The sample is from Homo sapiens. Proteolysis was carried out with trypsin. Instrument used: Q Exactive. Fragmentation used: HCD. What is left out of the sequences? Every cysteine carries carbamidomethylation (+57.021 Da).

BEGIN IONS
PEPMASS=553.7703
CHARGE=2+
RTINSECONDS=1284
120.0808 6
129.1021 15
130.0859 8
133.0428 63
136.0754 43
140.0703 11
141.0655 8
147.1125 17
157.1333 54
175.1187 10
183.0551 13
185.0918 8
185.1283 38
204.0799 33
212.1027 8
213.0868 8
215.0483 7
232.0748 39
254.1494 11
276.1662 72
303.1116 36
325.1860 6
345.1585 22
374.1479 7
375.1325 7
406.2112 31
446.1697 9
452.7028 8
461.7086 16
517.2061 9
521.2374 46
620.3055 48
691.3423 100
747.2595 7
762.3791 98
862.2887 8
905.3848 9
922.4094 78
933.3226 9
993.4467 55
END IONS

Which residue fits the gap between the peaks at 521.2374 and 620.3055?
With a residue mass of 99.0684, valine (V) matches the gap of 99.0681.

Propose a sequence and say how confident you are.
IACAAVDCVK
Estimated probability: 99%

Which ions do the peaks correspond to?
147.1125 [y1]; 406.2112 [y3]; 521.2374 [y4]; 620.3055 [y5]; 691.3423 [y6]; 762.3791 [y7]; 922.4094 [y8]; 461.7086 [y8^2]; 993.4467 [y9]; 185.1283 [b2]; 345.1585 [b3]; 129.1021 [y1-18]; 130.0859 [y1-17]; 905.3848 [y8-17]; 452.7028 [y8-18^2]; 157.1333 [a2]; 204.0799 [int(AC-28)]; 232.0748 [int(AC)]; 303.1116 [int(ACA)]; 374.1479 [int(ACAA)]; 375.1325 [int(VDC)]; 446.1697 [int(AVDC)]; 133.0428 [Imm-C(cam)]

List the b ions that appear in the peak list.
b2 and b3.

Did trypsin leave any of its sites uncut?
Zero missed sites.